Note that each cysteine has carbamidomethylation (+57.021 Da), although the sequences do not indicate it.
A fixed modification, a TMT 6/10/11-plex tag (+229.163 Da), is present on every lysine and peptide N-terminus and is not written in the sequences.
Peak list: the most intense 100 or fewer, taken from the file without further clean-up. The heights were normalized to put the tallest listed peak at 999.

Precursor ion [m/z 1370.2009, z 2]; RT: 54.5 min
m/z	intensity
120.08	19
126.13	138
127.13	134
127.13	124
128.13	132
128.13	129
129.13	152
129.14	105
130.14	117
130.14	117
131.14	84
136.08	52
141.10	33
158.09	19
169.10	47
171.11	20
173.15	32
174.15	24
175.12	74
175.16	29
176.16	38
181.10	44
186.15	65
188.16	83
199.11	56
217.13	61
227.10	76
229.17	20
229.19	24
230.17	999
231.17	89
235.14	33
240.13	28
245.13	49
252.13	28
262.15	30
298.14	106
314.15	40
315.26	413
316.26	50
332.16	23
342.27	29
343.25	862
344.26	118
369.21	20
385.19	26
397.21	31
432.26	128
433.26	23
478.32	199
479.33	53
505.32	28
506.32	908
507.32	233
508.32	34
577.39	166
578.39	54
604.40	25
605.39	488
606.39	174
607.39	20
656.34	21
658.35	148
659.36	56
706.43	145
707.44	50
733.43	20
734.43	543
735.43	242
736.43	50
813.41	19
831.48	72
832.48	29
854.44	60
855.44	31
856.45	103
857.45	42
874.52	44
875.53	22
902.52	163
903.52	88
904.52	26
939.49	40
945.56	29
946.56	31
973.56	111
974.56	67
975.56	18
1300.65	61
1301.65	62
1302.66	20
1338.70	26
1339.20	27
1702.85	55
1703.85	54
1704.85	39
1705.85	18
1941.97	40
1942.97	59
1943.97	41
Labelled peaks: y1 175.12; y2 262.15; y4 432.26; y6 658.35; y8 856.45; b1 343.25; b2 506.32; b3 605.39; b4 734.43; b5 831.48; b6 902.52; b7 973.56; y1-17 158.09; y2-17 245.13; y9-64 939.49; y12-64 1300.65; y16-64 1702.85; y19-64 1941.97; a1 315.26; a2 478.32; a3 577.39; a4 706.43; a6 874.52; a7 945.56; internal PA-28 141.10; internal PA 169.10; internal AV 171.11; internal PT-18 181.10; internal PT 199.11; internal EP 227.10; internal PAA 240.13; internal EPA 298.14; internal PFS-18 314.15; internal PFS 332.16; internal VEPA 397.21; immonium F 120.08; immonium Y 136.08; cleaved tag 230.17; reporter ion 126.13; reporter ion 127.13; reporter ion 127.13; reporter ion 128.13; reporter ion 128.13; reporter ion 129.13; reporter ion 129.14; reporter ion 130.14; reporter ion 130.14; reporter ion 131.14; cleaved tag 13C 231.17; a1 13C 316.26; b1 13C 344.26; y4 13C 433.26; a2 13C 479.33; b2 13C 507.32; b2 13C2 508.32; a3 13C 578.39; b3 13C 606.39; b3 13C2 607.39; y6 13C 659.36; a4 13C 707.44; b4 13C 735.43; b4 13C2 736.43; b5 13C 832.48; y8 13C 857.45; a6 13C 875.53; b6 13C 903.52; b6 13C2 904.52; a7 13C 946.56; b7 13C 974.56; b7 13C2 975.56; y12-64 13C 1301.65; y12-64 13C2 1302.66; y16-64 13C 1703.85; y16-64 13C2 1704.85; y16-64 13C3 1705.85; y19-64 13C 1942.97; y19-64 13C2 1943.97
Ranking:
- LYVEPAAPFSAPTYM(+15.99)PTPEAVSR (0.99)
PTMs: oxidation on M15
Elemental formula: C123[13C]4H192N27[15N]O37S
Mass error: +1.6 ppm
Share of listed intensity explained: 93%
Organism: Mus musculus

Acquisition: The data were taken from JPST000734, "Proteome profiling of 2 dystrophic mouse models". Source organism: Mus musculus. Proteins were subjected to digestion with trypsin. Fragmentation by HCD; spectra measured on Q Exactive.